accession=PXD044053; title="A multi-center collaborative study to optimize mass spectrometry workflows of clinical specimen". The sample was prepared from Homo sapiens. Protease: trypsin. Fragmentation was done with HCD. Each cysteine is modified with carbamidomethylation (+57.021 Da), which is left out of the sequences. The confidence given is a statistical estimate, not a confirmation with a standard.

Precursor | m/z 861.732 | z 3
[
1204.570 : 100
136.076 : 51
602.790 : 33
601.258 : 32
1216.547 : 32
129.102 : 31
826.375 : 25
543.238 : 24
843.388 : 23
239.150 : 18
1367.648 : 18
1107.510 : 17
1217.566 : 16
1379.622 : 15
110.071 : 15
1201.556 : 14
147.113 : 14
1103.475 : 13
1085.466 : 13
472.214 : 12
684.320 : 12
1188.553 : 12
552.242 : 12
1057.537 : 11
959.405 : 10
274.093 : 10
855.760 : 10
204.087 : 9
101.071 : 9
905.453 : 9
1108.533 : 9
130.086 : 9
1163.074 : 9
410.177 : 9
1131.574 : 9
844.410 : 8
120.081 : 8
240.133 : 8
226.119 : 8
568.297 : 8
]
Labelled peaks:
101.071,Imm-Q
129.102,y1-H2O
130.086,y1-NH3
136.076,Imm-Y
147.113,y1
226.119,int(PQ)
472.214,b4
543.238,b9-H2O++
552.242,b9++
601.258,b5
602.790,y11++
684.320,y12++
826.375,b7
905.453,y8
1085.466,b9-H2O
1103.475,b9
1107.510,y10
1204.570,y11
1216.547,b10
1367.648,y12
1379.622,b11
What it could be: {"ERADEPQW[+3.9949]SLYPSDSQVSEEVK": "40%"}